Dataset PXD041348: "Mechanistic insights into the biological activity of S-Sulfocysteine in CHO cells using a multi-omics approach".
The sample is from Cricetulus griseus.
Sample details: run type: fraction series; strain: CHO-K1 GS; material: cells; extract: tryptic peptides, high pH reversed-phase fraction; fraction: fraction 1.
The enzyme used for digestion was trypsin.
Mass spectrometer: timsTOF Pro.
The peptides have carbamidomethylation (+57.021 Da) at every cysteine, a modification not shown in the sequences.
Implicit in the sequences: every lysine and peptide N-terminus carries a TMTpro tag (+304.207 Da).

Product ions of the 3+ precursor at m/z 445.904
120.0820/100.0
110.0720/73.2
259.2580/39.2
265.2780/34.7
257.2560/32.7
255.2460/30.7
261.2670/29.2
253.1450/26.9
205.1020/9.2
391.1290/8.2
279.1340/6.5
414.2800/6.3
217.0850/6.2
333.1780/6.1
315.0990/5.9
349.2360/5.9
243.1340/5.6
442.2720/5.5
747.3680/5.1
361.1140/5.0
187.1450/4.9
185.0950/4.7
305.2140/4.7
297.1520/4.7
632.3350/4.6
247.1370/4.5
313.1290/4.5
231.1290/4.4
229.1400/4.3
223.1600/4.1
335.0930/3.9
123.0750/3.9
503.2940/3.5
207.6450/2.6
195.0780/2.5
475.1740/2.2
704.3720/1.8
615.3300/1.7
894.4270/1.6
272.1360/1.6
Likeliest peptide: HFDETINR
Estimated confidence: firm, 98%
Other contenders: none close
Elemental formula: C52[13C]7H91N15[15N]2O18
Matched intensity: 41%
Protein: Dolichyl-diphosphooligosaccharide--protein glycosyltransferase subunit 1 (Rpn1, G3HID0)
Location: 497-504
Taxon: Cricetulus griseus
Neutral mass: 1334.690 Da
Stretches of unproven order: T5-R8
Peaks accounted for: 120.0820 [immonium F], 110.0720 [immonium H], 414.2800 [a1], 442.2720 [b1], 747.3680 [y6], 305.2140 [intact tag], 632.3350 [y5], 503.2940 [y4], 704.3720 [b3], 894.4270 [y7], 272.1360 [y2-NH3]